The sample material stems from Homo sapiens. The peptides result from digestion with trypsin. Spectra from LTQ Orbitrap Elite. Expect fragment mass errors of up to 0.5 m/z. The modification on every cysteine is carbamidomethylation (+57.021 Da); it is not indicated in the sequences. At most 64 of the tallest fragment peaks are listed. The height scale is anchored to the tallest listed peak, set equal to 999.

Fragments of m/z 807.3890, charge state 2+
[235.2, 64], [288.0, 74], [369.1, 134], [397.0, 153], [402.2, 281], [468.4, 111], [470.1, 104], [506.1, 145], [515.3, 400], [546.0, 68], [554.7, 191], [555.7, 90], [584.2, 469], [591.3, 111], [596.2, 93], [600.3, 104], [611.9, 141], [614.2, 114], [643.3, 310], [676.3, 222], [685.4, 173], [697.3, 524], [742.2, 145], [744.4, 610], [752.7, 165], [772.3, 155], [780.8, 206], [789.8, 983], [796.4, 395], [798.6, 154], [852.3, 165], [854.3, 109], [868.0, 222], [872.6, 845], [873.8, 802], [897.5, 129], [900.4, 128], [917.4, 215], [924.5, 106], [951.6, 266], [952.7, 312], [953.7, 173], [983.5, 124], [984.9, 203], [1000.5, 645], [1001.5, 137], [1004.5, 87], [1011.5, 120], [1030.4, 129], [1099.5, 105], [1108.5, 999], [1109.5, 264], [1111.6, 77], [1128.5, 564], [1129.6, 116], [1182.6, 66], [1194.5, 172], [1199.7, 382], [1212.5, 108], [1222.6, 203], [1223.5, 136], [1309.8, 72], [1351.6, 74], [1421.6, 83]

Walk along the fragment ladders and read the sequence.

In neutral form, the 2+ precursor at m/z 807.3890 has a mass of 1612.763 Da.

Beginning at water plus a proton (19.018), read the y ions from the C-terminus:
y(n) 470.1: +451.1 = a stretch that the mass alone does not identify
y(n) 584.2: +114.1 = N
y(n) 697.3: +113.1 = L/I
y(n) 796.4: +99.1 = V
y(n) 924.5: +128.1 = K/Q
y(n) 1011.5: +87.0 = S
y(n) 1108.5: +97.0 = P
y(n) 1222.6: +114.1 = N
y(n) 1351.6: +129.0 = E
Step from the final y ion to the whole peptide (MH+): 262.2 = possibly D + F, or D + M(+15.99), or M + M, or V + Y

b-ion series, N-terminus onward, starting at 1.007 (a proton):
b(n) 506.1: +505.1 = a stretch that the mass alone does not identify
b(n) 917.4: +411.3 = a stretch that the mass alone does not identify
b(n) 1030.4: +113.0 = L/I

Combined: {262.2}ENPS(K/Q)VLN{451.1}. These steps give only the mass of each gap. L is written for L/I.

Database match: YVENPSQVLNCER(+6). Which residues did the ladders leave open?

YV accounts for the 262.2 gap (calc. 262.132).
C(cam)ER(+6) accounts for the 451.1 gap (calc. 451.194).
Total: 1612.761 Da calculated, 1612.763 Da from the precursor.

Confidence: almost certain
Fragment assignments: 1108.5 is y9, 697.3 is y5, 584.2 is y4, 796.4 is y6, 1109.5 is y9 13C, 676.3 is y11^2, 917.4 is b8, 1222.6 is y10, 554.7 is y9^2, 798.6 is prec-18^2, 506.1 is b4, 611.9 is y10^2, 1223.5 is y10 13C, 1030.4 is b9, 900.4 is b8-17, 1011.5 is y8, 924.5 is y7, 470.1 is y3, 1351.6 is y11, 546.0 is y9-18^2, 235.2 is a2